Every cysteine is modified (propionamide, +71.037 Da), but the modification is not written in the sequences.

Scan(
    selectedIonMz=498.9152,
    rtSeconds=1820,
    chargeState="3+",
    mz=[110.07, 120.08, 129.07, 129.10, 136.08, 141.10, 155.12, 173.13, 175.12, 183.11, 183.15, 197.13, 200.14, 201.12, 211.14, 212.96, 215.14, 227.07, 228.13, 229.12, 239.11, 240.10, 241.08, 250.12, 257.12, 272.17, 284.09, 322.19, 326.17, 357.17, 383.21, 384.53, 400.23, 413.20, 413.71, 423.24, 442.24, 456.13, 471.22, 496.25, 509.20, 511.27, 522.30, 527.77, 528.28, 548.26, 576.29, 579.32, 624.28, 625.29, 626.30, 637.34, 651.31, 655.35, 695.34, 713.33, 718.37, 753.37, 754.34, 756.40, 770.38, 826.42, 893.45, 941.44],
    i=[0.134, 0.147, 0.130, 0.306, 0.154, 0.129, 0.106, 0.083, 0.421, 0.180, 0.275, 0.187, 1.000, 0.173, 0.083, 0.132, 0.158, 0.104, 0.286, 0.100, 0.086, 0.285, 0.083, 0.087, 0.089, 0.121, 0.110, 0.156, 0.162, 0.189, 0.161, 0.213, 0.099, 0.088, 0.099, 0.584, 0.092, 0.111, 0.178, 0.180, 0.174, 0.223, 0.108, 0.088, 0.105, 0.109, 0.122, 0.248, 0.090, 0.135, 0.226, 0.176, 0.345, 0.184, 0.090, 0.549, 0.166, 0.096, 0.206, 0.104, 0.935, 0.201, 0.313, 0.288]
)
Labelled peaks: 175.12 = y1 +R, 383.21 = y3 +HA, 511.27 = y4 +Q, 626.30 = y5 +D, 713.33 = y6 +S, 357.17 = y6++, 826.42 = y7 +I, 413.71 = y7++, 941.44 = y8 +D, 471.22 = y8++, 527.77 = y9++ +I, 576.29 = y10++ +P, 384.53 = y10+++, 257.12 = b2 +QQ, 625.29 = b11++, 239.11 = b2-H2O, 240.10 = b2-NH3, 651.31 = b6-H2O, 326.17 = internal PID, 413.20 = internal SPID, 110.07 = H immonium
Likeliest peptide: QQSPIDISDQHAR
Probability: 0.99
PTMs: none; Chemical formula: C61H99N21O23; Mass error: +1.0 ppm

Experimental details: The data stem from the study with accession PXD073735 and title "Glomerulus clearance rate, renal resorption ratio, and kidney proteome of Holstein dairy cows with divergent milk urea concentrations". The sample was obtained from Bos taurus. Sample conditions: strain: German Holstein; material: kidney cortex and medulla; medium: total mixed ration, 15% crude protein. Proteolytic enzyme: trypsin. MS used: Q Exactive HF.